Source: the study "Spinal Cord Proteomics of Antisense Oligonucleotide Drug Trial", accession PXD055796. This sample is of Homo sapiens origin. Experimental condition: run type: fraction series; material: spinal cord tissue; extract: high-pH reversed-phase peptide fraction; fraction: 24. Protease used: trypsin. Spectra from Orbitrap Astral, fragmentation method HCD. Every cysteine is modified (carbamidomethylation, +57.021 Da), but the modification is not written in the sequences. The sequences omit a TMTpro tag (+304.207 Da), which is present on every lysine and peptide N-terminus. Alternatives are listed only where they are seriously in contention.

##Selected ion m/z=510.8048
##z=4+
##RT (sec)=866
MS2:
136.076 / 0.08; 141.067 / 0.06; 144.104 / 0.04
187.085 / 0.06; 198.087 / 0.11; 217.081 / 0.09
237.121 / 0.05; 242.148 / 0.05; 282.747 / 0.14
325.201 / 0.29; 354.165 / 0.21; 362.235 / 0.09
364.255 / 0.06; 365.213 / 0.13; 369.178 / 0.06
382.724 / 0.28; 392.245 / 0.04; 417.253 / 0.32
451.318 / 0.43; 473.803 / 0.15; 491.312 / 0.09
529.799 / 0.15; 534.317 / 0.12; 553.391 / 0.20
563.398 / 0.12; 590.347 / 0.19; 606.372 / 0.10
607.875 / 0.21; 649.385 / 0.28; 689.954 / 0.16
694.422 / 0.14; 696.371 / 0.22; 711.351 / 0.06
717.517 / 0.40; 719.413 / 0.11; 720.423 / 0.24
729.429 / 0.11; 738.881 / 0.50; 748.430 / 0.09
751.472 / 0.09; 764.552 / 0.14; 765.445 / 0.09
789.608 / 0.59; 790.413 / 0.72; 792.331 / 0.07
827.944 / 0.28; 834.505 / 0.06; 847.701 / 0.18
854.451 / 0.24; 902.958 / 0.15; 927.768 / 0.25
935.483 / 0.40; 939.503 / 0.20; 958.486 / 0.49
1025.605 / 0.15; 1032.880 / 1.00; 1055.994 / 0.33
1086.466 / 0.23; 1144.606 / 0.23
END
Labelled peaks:
y1	451.318
y3	694.422
b1	392.245
b4	649.385
b5	720.423
a1	364.255
Best hit: STVGALLASELGWK, 90%
Modified residues: only the fixed ones; Theoretical neutral mass: 2039.1912 Da; Intensity explained: 10%; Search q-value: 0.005; Source protein: Probable gluconokinase (IDNK, Q5T6J7); Location: 18-31; Species: Homo sapiens; Order not fixed by the main ion series: T2-G4, L6-L11, G12-W13